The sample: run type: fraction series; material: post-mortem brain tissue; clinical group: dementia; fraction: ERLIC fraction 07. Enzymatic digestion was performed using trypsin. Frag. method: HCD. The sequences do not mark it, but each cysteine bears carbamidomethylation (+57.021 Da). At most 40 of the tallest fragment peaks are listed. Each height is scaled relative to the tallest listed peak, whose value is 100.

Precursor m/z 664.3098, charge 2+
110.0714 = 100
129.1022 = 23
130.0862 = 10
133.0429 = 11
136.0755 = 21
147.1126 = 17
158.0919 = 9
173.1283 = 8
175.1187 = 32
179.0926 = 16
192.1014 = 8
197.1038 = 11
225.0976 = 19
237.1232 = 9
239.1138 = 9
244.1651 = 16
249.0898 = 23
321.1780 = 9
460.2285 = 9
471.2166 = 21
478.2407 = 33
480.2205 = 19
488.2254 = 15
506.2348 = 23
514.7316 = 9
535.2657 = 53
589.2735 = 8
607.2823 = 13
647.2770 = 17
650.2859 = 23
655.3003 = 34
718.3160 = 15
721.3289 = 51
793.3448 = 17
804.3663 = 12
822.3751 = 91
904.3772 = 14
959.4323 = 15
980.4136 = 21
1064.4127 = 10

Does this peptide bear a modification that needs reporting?
Yes. On the peptide: cyclisation to pyroglutamate on the N-terminus.

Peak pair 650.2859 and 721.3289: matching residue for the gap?
A residue mass of 71.0371, that of alanine (A), matches the observed gap of 71.0430.

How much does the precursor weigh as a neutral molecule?
1326.605 Da, obtained as 2 × (m/z − 1.00728).

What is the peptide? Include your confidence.
(pyro)-QGLSHTADMQTR 0.99

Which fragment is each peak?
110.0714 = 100 [immonium H]
129.1022 = 23 [none]
130.0862 = 10 [none]
133.0429 = 11 [none]
136.0755 = 21 [none]
147.1126 = 17 [none]
158.0919 = 9 [y1-NH3]
173.1283 = 8 [none]
175.1187 = 32 [y1]
179.0926 = 16 [none]
192.1014 = 8 [none]
197.1038 = 11 [int SH-CO]
225.0976 = 19 [int SH]
237.1232 = 9 [none]
239.1138 = 9 [int HT]
244.1651 = 16 [none]
249.0898 = 23 [none]
321.1780 = 9 [none]
460.2285 = 9 [none]
471.2166 = 21 [y8-H2O^2]
478.2407 = 33 [a5]
480.2205 = 19 [y8^2]
488.2254 = 15 [b5-H2O]
506.2348 = 23 [b5]
514.7316 = 9 [y9-H2O^2]
535.2657 = 53 [y4]
589.2735 = 8 [b6-H2O]
607.2823 = 13 [b6]
647.2770 = 17 [none]
650.2859 = 23 [y5]
655.3003 = 34 [precursor-H2O^2]
718.3160 = 15 [none]
721.3289 = 51 [y6]
793.3448 = 17 [b8]
804.3663 = 12 [y7-H2O]
822.3751 = 91 [y7]
904.3772 = 14 [none]
959.4323 = 15 [y8]
980.4136 = 21 [none]
1064.4127 = 10 [none]